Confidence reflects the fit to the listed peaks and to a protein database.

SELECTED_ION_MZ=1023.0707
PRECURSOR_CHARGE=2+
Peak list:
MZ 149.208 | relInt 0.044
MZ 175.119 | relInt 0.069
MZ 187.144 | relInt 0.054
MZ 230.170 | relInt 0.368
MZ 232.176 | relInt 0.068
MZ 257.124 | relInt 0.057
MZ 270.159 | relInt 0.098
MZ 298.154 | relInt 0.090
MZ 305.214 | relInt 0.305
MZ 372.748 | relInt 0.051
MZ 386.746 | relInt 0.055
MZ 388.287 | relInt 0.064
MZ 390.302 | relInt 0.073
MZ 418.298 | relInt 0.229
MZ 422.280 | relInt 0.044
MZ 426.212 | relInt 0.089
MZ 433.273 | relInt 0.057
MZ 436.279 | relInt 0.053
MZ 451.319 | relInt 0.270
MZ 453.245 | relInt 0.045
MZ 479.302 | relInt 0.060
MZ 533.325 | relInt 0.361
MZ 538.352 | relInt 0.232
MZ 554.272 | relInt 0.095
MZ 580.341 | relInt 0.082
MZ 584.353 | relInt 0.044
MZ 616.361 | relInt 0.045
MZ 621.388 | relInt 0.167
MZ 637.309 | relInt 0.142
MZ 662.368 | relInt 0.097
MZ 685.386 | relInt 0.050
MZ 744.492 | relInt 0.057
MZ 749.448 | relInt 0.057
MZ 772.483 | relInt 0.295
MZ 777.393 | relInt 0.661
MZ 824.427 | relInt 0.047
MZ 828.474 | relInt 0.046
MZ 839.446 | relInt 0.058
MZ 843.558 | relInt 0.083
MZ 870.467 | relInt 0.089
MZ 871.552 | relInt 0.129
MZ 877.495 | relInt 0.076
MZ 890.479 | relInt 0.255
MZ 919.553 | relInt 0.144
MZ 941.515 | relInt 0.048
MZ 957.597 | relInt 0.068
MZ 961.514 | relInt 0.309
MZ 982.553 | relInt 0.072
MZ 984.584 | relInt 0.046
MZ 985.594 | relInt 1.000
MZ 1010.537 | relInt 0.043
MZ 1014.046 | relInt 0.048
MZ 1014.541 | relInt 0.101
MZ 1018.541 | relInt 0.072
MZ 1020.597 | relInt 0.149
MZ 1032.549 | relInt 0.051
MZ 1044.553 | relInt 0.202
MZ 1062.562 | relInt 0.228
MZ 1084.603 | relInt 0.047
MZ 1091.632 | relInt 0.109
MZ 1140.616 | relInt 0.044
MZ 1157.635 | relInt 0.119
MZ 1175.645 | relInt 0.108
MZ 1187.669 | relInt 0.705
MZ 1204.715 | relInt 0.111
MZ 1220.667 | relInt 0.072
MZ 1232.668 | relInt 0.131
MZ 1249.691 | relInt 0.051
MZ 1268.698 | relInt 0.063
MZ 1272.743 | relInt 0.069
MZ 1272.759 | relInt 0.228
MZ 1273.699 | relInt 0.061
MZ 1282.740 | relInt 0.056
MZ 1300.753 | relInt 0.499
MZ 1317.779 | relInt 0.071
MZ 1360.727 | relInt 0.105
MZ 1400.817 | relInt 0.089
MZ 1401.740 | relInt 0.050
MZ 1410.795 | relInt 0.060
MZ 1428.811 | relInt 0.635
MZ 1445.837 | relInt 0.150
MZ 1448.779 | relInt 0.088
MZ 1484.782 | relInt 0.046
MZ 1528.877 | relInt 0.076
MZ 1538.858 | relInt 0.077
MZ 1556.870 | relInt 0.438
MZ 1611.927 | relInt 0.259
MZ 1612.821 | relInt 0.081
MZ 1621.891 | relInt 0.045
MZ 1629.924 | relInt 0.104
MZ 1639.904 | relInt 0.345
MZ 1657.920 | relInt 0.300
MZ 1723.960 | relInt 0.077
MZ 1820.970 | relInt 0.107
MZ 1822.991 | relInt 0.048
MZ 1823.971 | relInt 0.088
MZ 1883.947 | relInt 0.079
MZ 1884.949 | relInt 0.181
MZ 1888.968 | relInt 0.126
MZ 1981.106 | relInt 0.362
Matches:
1. [+304.2071]-LDEDLATLGQM[+15.9949]SK[+304.2071] (confidence 0.90)
Mass error: +12.8 ppm
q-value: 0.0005
Source protein: Rho guanine nucleotide exchange factor 17 (Arhgef17, Q80U35)
Measured neutral mass: 2044.127 Da
Stretches of unproven order: none
Assignments:
  451.319 y1
  538.352 y2
  685.386 y3
  870.467 y5
  1084.603 y7
  418.298 b1
  533.325 b2
  662.368 b3
  777.393 b4
  890.479 b5
  961.514 b6
  1062.562 b7
  1175.645 b8
  1232.668 b9
  1360.727 b10
  621.388 y3-CH4SO
  749.448 y4-CH4SO
  919.553 y6-CH4SO
  1020.597 y7-CH4SO
  1091.632 y8-CH4SO
  1204.715 y9-CH4SO
  1044.553 b7-H2O
  1157.635 b8-H2O
  390.302 a1
  1014.046 prec-H2O²⁺
  1014.541 prec-NH3²⁺
  305.214 intact tag

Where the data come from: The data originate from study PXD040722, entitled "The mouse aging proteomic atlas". Species sampled: Mus musculus. Proteins were proteolysed with trypsin. The peptides were measured on Orbitrap Fusion Lumos.